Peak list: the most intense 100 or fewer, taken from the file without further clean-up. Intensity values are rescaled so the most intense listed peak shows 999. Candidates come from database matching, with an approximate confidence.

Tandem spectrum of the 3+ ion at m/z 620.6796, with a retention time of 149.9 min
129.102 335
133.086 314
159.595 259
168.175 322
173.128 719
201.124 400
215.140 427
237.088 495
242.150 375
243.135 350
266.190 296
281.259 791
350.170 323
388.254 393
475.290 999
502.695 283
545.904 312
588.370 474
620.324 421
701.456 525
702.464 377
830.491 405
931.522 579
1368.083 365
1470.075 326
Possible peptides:
- QDMSISLAALELLSGLAK [90%]
Mods: none
Molecular formula: C81H142N20O27S
Precursor mass error: +5.1 ppm
Explained intensity: 39%
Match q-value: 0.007
From protein: Ral GTPase-activating protein subunit beta (Ralgapb, Q8BQZ4)
Location: 765-782
Taxon: Mus musculus
Precursor neutral mass: 1859.017 Da
Order not shown by the fragments: Q1-L10, G15-K18
Fragment matches: 388.254 y4, 475.290 y5, 588.370 y6, 701.456 y7, 830.491 y8, 129.102 y1-H2O, 201.124 y2-NH3, 242.150 internal GLA, 702.464 y7 13C

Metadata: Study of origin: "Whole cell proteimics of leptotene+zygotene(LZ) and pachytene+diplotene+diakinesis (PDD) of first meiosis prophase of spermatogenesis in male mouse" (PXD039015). Sample: Mus musculus. Proteolytic enzyme: trypsin. These are HCD spectra acquired on Q Exactive Plus.